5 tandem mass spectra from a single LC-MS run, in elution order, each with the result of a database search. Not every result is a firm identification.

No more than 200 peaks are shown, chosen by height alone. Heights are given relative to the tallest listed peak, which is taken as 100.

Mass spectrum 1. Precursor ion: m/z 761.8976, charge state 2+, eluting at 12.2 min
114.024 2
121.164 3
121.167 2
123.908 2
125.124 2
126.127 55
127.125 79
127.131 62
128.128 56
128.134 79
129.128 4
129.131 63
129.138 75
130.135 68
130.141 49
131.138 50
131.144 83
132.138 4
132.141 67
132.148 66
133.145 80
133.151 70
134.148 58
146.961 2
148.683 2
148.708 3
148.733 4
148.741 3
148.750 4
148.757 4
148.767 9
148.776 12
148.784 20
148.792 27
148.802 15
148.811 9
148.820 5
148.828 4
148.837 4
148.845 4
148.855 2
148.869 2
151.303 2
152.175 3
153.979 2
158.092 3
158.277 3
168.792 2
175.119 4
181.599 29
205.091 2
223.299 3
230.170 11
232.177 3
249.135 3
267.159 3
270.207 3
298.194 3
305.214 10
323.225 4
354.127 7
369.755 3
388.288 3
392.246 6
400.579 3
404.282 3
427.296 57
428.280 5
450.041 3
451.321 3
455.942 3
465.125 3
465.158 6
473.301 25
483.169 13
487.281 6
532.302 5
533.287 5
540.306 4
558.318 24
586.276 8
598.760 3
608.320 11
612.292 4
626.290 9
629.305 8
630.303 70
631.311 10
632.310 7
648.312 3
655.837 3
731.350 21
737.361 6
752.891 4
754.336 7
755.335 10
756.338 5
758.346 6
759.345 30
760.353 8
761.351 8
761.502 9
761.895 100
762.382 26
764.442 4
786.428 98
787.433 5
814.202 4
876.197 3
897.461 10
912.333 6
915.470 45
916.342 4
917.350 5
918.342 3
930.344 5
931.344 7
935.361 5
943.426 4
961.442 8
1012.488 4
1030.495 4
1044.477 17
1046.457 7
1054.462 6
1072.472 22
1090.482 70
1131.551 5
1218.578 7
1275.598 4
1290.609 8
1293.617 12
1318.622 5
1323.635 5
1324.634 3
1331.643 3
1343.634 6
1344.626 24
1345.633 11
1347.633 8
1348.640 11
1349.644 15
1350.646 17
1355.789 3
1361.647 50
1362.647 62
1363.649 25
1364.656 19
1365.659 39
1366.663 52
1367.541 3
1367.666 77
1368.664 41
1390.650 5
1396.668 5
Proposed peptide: (tmtpro)-STDEPSEK(tmtpro) with a sodium ion in place of a proton (+21.982 Da) (unlocalised) [0.40]
What each peak is: parent 2+ = 761.895 | reporter ion = 131.144 | reporter ion = 133.145 | reporter ion = 127.125 | reporter ion = 128.134 | reporter ion = 129.138 | reporter ion = 133.151 | reporter ion = 130.135 | reporter ion = 132.141 | reporter ion = 132.148 | reporter ion = 129.131 | reporter ion = 127.131 | reporter ion = 134.148 | reporter ion = 128.128 | reporter ion = 126.127 | reporter ion = 131.138 | reporter ion = 130.141 | y5 = 915.470 | b4 = 759.345 | b7 = 1072.472 | a4 = 731.350 | a7 = 1044.477 | b3 = 608.320 | tag ion = 305.214 | y5-H2O = 897.461 | b4 isotope = 760.353 | b4 2nd isotope = 761.351 | b1 = 392.246 | b7-H2O = 1054.462 | y7 = 1131.551 | reporter ion = 132.138 | reporter ion = 129.128 | y6-H2O = 1012.488 | y6 = 1030.495 | parent-H2O 2+ = 752.891 | y4 = 764.442 | b6 = 943.426 | y1 = 451.321

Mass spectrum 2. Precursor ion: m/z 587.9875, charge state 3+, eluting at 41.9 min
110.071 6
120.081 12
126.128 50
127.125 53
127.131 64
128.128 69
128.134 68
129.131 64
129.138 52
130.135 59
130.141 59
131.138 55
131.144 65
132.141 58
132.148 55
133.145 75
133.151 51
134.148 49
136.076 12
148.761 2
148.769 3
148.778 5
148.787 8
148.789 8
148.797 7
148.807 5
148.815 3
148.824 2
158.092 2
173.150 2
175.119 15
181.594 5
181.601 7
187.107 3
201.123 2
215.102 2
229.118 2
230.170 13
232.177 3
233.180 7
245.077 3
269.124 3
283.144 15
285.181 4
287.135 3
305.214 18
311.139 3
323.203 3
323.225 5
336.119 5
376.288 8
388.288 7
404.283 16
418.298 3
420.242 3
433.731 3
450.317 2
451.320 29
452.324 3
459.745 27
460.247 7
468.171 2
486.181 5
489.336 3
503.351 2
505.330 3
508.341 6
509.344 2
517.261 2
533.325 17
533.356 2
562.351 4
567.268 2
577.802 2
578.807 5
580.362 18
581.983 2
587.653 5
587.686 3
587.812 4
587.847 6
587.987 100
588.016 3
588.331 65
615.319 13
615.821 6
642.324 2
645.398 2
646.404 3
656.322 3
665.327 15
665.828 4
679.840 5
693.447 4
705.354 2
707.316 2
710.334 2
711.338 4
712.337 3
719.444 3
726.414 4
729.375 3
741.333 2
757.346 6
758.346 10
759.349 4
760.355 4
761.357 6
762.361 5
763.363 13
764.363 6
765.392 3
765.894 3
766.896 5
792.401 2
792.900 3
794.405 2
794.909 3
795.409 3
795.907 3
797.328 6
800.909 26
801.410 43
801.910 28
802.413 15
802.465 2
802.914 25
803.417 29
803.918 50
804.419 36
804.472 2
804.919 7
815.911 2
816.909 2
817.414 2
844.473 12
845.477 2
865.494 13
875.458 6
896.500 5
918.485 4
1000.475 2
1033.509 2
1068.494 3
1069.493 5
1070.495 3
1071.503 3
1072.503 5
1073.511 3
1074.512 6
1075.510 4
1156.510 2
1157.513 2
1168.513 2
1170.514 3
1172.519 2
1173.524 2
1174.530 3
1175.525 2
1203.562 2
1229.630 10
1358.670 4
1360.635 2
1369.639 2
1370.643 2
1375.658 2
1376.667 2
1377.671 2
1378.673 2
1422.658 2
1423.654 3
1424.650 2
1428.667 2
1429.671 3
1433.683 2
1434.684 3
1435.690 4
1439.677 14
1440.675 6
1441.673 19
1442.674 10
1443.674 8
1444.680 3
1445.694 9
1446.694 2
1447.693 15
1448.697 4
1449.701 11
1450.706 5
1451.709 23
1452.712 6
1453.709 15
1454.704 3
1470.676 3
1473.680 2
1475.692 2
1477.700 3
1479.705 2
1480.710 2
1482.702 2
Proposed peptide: (tmtpro)-VEPVDASGTEK(tmtpro) plus a sodium ion in place of a proton (+21.982 Da), site not determined [0.90]
From protein: 4-trimethylaminobutyraldehyde dehydrogenase (Aldh9a1, Q9JLJ2)
What each peak is: parent 3+ = 587.987 | reporter ion = 133.145 | reporter ion = 128.128 | reporter ion = 128.134 | reporter ion = 131.144 | reporter ion = 129.131 | reporter ion = 127.131 | reporter ion = 130.141 | reporter ion = 130.135 | reporter ion = 132.141 | reporter ion = 131.138 | reporter ion = 132.148 | reporter ion = 127.125 | reporter ion = 129.138 | reporter ion = 133.151 | reporter ion = 126.128 | reporter ion = 134.148 | y1 = 451.320 | y6 2+ = 459.745 | tag ion = 305.214 | b2 = 533.325 | b1 = 404.283 | y9 2+ = 615.319 | b5 = 844.473 | y9 = 1229.630 | a1 = 376.288 | y6 2+ isotope = 460.247 | y9 2+ isotope = 615.821 | y10 2+ = 679.840 | y10 = 1358.670 | y6 = 918.485 | y1 isotope = 452.324 | a2 = 505.330 | y7 = 1033.509 | y7 2+ = 517.261 | b5 isotope = 845.477 | parent-H2O 3+ = 581.983

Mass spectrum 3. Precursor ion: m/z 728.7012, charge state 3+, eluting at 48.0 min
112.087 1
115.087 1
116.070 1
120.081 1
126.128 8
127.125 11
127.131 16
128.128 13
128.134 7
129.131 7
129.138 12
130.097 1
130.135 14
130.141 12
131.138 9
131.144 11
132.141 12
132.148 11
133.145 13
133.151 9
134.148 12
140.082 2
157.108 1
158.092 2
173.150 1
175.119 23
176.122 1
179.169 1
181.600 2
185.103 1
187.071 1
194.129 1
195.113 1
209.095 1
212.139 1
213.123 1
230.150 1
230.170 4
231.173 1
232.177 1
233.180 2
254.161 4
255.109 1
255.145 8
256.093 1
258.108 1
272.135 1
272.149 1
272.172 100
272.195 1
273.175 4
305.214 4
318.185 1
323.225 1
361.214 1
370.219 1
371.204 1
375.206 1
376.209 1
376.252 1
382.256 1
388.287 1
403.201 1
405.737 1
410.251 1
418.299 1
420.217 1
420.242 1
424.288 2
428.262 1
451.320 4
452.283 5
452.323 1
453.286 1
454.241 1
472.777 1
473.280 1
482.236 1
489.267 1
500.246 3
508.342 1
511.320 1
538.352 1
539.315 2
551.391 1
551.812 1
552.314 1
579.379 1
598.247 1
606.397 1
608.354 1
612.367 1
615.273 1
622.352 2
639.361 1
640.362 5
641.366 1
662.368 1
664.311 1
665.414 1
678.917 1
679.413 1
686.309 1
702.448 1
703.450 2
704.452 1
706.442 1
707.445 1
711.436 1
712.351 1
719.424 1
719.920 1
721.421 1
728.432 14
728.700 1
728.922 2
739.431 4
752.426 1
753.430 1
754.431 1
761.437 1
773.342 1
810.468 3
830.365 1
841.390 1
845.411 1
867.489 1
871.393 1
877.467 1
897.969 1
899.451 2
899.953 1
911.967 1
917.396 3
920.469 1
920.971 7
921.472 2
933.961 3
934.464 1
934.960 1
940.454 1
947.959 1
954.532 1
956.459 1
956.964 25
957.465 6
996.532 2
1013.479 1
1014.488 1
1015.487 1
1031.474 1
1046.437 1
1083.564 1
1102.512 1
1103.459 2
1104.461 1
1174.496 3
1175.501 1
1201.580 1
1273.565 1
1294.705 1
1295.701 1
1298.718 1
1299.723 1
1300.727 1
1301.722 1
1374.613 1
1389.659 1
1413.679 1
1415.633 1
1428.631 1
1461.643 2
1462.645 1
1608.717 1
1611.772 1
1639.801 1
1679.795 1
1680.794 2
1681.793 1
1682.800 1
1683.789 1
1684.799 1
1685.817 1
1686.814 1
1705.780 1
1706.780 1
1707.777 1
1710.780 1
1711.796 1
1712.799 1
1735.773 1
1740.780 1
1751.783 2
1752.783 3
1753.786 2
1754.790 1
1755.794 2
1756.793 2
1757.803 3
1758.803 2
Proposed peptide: (tmtpro)-FSTVAGESGS(fo)ADTVRDPR [0.30]; (tmtpro)-FSTVAGES(fo)GSADTVRDPR [0.30]; (tmtpro)-FSTVAGESGSADT(fo)VRDPR [0.25]
What each peak is, taking the likeliest candidate: y2 = 272.172 | b16 2+ = 956.964 | y1 = 175.119 | reporter ion = 127.131 | reporter ion = 130.135 | reporter ion = 128.128 | reporter ion = 133.145 | reporter ion = 130.141 | reporter ion = 132.141 | reporter ion = 129.138 | reporter ion = 134.148 | reporter ion = 131.144 | reporter ion = 132.148 | reporter ion = 127.125 | reporter ion = 133.151 | reporter ion = 131.138 | y2-NH3 = 255.145 | reporter ion = 126.128 | reporter ion = 128.134 | reporter ion = 129.131 | b16 2+ isotope = 957.465 | b1 = 452.283 | b3 = 640.362 | y2 isotope = 273.175 | b4 = 739.431 | y2-H2O = 254.161 | tag ion = 305.214 | b5 = 810.468 | a1 = 424.288 | b3-H2O = 622.352 | y1-NH3 = 158.092 | b2 = 539.315 | b15 2+ = 899.451 | b7 = 996.532 | b6 = 867.489 | b16-H2O 2+ = 947.959 | a4 = 711.436 | y1-H2O = 157.108 | y13 = 1374.613 | Imm-R-NH3 = 112.087 | b4-H2O = 721.421 | internal-RD = 272.135 | parent 3+ = 728.700 | a3 = 612.367 | internal-GE = 187.071 | b1 isotope = 453.286 | b3 isotope = 641.366 | y1 isotope = 176.122 | b8 = 1083.564 | Imm-F = 120.081 | b15 2+ isotope = 899.953 | internal-VRD = 371.204 | a2 = 511.320 | y14-NH3 = 1428.631 | internal-AGE = 258.108

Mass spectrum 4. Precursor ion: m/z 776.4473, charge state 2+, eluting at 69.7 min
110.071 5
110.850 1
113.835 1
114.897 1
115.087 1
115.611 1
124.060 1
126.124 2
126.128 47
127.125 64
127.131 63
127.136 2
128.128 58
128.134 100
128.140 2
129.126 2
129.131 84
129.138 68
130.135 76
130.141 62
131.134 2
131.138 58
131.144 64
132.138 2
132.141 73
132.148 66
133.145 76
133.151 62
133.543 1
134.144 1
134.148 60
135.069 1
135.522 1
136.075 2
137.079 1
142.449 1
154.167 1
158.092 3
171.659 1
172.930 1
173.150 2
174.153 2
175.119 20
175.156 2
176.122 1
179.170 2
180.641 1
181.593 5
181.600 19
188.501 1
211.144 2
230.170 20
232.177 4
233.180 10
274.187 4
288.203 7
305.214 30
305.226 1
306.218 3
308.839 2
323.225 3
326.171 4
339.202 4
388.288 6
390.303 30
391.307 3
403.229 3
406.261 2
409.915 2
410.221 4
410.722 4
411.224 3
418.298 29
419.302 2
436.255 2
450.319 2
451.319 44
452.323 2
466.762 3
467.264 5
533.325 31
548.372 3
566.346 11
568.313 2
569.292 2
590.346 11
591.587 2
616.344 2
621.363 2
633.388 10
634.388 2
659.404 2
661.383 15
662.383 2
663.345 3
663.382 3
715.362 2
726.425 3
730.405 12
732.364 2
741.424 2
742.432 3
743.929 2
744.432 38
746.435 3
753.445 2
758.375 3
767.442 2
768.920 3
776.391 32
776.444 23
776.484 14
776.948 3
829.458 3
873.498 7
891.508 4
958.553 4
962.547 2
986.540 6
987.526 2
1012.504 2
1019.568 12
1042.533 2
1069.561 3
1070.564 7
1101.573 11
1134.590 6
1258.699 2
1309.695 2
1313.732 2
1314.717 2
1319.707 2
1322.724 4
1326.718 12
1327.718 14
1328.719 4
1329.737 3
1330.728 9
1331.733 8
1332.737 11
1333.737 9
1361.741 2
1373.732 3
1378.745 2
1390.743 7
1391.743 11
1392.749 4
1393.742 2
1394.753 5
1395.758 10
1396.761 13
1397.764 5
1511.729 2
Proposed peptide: not identified

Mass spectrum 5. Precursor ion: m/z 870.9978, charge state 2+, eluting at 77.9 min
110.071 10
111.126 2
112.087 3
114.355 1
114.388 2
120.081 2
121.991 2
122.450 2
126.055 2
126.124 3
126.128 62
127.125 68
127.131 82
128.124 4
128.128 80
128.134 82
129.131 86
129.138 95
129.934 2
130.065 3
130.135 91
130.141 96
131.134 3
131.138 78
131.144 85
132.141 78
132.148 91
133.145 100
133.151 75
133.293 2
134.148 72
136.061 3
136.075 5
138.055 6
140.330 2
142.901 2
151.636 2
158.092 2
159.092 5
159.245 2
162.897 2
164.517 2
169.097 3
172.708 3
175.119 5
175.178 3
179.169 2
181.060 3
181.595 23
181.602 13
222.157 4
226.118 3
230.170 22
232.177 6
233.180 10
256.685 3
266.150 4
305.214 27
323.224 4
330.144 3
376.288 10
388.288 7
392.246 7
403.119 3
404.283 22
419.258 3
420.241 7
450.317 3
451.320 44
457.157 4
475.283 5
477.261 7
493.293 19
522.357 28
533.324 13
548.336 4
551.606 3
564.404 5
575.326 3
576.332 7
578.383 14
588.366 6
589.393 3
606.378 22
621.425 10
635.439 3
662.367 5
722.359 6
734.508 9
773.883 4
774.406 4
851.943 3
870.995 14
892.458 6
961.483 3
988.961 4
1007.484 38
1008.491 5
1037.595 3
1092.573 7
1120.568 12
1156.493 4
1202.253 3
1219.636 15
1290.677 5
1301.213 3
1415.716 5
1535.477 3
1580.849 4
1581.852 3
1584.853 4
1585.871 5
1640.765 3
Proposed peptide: (tmtpro)-VET(fo)TEDLVAK(tmtpro) [0.90]
Modified residues: a TMTpro tag on the N-terminus, formylation on T3 and a TMTpro tag on K10; Mass error: +0.5 ppm; Intensity explained: 81%; Backbone bonds with an ion: 8 of 9; From protein: Electron transfer flavoprotein subunit beta (Etfb, Q9DCW4)
What each peak is: reporter ion = 133.145 | reporter ion = 130.141 | reporter ion = 129.138 | reporter ion = 130.135 | reporter ion = 132.148 | reporter ion = 129.131 | reporter ion = 131.144 | reporter ion = 127.131 | reporter ion = 128.134 | reporter ion = 128.128 | reporter ion = 132.141 | reporter ion = 131.138 | reporter ion = 133.151 | reporter ion = 134.148 | reporter ion = 127.125 | reporter ion = 126.128 | y1 = 451.320 | b6 = 1007.484 | y2 = 522.357 | tag ion = 305.214 | b1 = 404.283 | b8 = 1219.636 | parent 2+ = 870.995 | b2 = 533.324 | b7 = 1120.568 | y3 = 621.425 | a1 = 376.288 | y4 = 734.508 | a7 = 1092.573 | b5 = 892.458 | b3 = 662.367 | b6 isotope = 1008.491 | b9 = 1290.677 | reporter ion = 128.124 | reporter ion = 131.134 | reporter ion = 126.124

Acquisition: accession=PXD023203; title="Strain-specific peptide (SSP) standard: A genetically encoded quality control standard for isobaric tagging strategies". Species of origin: Mus musculus. A TMTpro 16-plex reference sample built from liver proteomes of eight genetically divergent mouse strains serves as a standard to measure reporter-ion interference, using peptides carrying strain-specific missense variants. The same mixed standard was injected in triplicate with three acquisition methods (high-resolution MS2, SPS-MS3, real-time-search MS3), each with and without FAIMS ion mobility. Experimental condition: material: liver; mixed channels: liver from 8 mouse strains (129S1/SvImJ, A/J, C57BL/6J, CAST/EiJ, NOD/ShiLtJ, NZO/HlLtJ, PWK/PhJ, WSB/EiJ). The protease used was trypsin. Instrument used: Orbitrap Eclipse. Fragmentation used: HCD.